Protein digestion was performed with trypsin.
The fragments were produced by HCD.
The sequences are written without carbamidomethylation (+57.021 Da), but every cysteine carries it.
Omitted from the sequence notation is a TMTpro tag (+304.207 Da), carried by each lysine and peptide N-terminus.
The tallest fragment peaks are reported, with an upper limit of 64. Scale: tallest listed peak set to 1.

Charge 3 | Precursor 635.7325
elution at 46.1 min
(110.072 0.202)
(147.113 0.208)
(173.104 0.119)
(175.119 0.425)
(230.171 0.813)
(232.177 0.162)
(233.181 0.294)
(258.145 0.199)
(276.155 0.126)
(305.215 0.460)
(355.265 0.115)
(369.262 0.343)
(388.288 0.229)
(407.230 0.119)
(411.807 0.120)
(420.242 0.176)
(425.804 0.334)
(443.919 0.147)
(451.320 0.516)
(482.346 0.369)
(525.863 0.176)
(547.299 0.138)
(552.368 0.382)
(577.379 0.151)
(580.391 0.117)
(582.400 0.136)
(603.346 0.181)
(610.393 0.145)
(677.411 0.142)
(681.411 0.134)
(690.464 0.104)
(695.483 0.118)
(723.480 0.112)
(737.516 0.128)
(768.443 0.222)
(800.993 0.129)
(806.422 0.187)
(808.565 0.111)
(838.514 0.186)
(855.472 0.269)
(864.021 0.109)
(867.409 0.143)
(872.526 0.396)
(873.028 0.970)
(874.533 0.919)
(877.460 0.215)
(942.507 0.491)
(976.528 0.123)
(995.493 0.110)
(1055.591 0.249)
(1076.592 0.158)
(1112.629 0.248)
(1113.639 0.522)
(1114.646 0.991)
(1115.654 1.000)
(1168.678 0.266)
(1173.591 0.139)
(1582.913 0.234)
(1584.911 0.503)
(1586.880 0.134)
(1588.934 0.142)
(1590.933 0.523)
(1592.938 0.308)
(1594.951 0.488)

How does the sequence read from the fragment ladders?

Taking the precursor at m/z 635.7325 with its charge of 3+, we get a neutral mass of 1904.176 Da.

y fragments, read from the C-terminus, starting with one water and one proton (19.018):
y1 451.320: +432.302 = K(+304.21)
y2 552.368: +101.048 = T
y3 681.411: +129.043 = E
y4 768.443: +87.032 = S
y5 855.472: +87.029 = S
y6 942.507: +87.035 = S
y7 1055.591: +113.084 = L/I
y8 1168.678: +113.087 = L/I
Taking the last y ion from MH+ leaves 736.50 = K(+304.21) with the terminal +304.21

matched_peptide = KLLSSSETK; calculated_mass = 1904.176 Da. These steps cannot tell L from I.

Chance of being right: 0.99
Fragment ions: 305.215: tag ion, 369.262: b1 2+, 425.804: b2 2+, 451.320: y1, 482.346: b3 2+, 525.863: b4 2+, 552.368: y2, 677.411: b7 2+, 681.411: y3, 737.516: b1, 768.443: y4, 855.472: y5, 942.507: y6, 1055.591: y7, 1168.678: y8